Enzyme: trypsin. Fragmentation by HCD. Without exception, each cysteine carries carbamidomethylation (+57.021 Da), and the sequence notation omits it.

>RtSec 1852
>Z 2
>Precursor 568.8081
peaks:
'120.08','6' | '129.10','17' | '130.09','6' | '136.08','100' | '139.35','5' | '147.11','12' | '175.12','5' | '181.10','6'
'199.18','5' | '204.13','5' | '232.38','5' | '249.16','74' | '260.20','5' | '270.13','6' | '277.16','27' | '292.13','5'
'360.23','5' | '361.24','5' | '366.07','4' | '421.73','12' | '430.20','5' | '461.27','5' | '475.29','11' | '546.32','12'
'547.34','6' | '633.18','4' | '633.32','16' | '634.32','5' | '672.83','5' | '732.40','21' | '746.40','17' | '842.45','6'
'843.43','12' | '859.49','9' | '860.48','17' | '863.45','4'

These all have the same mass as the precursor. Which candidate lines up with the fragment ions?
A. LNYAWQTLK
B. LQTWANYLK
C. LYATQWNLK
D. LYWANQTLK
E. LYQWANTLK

Answer: E

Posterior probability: 99%
Ion assignments:
mz,ion
129.10,y1-H2O
130.09,y1-NH3
136.08,immonium Y
147.11,y1
249.16,a2
260.20,y2
277.16,b2
292.13,int. YQ
361.24,y3
421.73,y7-H2O++
475.29,y4
546.32,y5
732.40,y6
842.45,y7-H2O
843.43,y7-NH3
860.48,y7